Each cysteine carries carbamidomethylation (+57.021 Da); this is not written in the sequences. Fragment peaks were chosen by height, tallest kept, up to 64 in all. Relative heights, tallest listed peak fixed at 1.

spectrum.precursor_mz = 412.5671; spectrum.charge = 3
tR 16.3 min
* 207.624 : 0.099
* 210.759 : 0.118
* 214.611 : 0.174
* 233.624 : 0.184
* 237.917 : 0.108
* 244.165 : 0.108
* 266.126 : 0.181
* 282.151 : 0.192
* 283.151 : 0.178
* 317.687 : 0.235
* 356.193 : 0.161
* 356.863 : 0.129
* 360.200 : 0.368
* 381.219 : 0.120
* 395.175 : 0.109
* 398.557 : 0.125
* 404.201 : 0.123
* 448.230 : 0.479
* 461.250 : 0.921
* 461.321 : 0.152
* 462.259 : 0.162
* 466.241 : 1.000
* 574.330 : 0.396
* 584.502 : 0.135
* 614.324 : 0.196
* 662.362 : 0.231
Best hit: HQK[Lactyl]PVLTGQR
Estimated confidence: 0.75
Precursor neutral mass: 1234.679 Da
Assignments:
m/z 233.624: b3++
m/z 266.126: b2
m/z 282.151: b4++
m/z 360.200: y3
m/z 448.230: b3-H2O
m/z 461.250: y4
m/z 466.241: b3
m/z 574.330: y5
m/z 662.362: b5

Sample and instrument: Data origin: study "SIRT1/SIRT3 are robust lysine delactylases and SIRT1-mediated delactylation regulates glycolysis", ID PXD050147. The sample derives from Homo sapiens. Experimental condition: strain: HepG2; material: cells; health: hepatoblastoma; genotype: SIRT1 knockout; extract: lysine lactylation peptide enrichment (pan anti-Kla). Digest: trypsin. Spectra were acquired by HCD fragmentation; the instrument was Q Exactive HF.